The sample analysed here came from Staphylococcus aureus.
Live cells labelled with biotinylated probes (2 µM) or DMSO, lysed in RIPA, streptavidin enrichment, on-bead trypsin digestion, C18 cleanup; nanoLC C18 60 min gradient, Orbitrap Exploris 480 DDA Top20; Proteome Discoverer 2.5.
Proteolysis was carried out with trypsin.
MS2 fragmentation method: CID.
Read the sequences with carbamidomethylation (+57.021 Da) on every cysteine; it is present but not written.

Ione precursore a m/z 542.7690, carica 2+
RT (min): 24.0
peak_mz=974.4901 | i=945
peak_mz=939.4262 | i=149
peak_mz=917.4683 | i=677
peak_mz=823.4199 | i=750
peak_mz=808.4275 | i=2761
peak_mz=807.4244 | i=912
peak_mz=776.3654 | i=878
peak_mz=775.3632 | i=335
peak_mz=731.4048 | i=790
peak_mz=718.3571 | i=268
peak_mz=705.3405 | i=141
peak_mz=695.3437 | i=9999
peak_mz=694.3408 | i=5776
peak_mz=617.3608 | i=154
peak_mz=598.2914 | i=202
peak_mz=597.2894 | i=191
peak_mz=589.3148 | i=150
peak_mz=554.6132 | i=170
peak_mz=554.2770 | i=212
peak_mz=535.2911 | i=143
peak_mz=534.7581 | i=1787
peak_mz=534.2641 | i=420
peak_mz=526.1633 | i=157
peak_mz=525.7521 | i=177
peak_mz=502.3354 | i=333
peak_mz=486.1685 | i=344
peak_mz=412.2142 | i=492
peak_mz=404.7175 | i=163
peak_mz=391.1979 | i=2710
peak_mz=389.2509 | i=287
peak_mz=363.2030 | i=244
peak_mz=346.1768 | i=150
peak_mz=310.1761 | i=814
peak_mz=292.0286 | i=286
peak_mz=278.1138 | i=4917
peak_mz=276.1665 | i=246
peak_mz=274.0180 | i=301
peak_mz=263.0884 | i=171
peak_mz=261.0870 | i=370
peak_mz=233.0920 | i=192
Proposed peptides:
1. YNIPTADYK [confident, 99%]
Formula: C50H73N11O16; Cleavages seen: 4 of 8; Source protein: Phosphoribosylamine--glycine ligase (purD, P65895); Protein's organism: Staphylococcus aureus; Precursor neutral mass: 1083.523 Da; Order not fixed by the main ion series: Y1-N2, T5-D7, Y8-K9
Peak annotations:
  261.0870 b2-NH3
  278.1138 b2
  310.1761 y2
  363.2030 a3
  391.1979 b3
  597.2894 y5
  694.3408 y6
  775.3632 b7
  807.4244 y7